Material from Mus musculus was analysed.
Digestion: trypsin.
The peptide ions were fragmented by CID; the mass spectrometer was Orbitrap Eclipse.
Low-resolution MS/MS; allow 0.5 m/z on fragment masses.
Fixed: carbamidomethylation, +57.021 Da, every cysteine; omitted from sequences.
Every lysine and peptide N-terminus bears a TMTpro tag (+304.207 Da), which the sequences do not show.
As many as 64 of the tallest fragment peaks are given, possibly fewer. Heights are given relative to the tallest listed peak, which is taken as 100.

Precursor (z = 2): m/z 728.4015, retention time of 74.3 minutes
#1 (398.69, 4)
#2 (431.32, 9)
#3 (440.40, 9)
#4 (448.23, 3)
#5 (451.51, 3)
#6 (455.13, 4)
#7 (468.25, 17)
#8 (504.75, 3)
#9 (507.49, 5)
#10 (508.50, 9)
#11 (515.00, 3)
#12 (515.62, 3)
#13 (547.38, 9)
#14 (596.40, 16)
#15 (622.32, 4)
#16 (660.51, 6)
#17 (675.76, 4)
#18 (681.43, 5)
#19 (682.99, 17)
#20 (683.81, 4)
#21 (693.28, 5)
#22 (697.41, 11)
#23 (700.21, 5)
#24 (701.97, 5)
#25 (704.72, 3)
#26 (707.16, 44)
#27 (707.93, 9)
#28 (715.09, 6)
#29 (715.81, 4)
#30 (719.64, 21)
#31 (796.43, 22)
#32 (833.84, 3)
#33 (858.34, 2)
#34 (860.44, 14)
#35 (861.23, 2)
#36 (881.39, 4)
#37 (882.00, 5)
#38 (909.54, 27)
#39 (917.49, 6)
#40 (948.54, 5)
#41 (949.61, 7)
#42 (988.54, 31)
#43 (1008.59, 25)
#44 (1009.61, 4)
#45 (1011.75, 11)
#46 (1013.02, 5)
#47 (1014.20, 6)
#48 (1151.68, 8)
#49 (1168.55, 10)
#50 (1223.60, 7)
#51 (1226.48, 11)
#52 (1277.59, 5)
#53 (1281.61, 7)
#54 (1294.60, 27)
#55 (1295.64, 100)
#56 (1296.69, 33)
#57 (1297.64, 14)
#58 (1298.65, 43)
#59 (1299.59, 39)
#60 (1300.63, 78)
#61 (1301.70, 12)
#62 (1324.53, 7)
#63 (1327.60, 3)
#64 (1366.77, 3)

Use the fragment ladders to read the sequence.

The precursor ion at m/z 728.4015 carries charge 2+, so its neutral mass is 1454.788 Da.

Start at 19.018 (water plus a proton) and follow the y series from the C-terminus:
y? 448.23: +429.21 = a gap, not read here
y? 547.38: +99.15 = V
y? 660.51: +113.13 = L/I
y? 860.44: +199.93 = a mass that would fit A + E, or L/I + S, or T + V
y? 988.54: +128.10 = Q
Gap from the last y ion to MH+: 467.26 = Y with the terminal +304.21

b-ion ladder, read starting at the N-terminus, from a single proton (1.007):
b1 468.25: +467.24 = Y with the terminal +304.21
b2 596.40: +128.15 = Q
b4 796.43: +200.03 = a mass that would fit A + E, or L/I + S, or T + V
b5 909.54: +113.11 = L/I
b6 1008.59: +99.05 = V
b7 1168.55: +159.96 = C(+57.02)
b8 1281.61: +113.06 = L/I
From the final b ion to the whole peptide (MH+ minus water): 156.18 = R

The steps fix YQ[gap 200.03]LVCLR, where a mass stands for residues that they leave open. L = Leu or Ile.

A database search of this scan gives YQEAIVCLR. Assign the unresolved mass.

200.03 Da is EA, whose residues add up to 200.080.
Peptide mass: 1454.788 Da (calculated).

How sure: 0.99
Peak identities:
- 440.40: a1
- 448.23: y3
- 468.25: b1
- 547.38: y4
- 596.40: b2
- 660.51: y5
- 697.41: a3
- 719.64: precursor-H2O 2+
- 796.43: b4
- 860.44: y7
- 909.54: b5
- 988.54: y8
- 1008.59: b6
- 1009.61: b6 isotope
- 1151.68: b7-NH3
- 1168.55: b7
- 1281.61: b8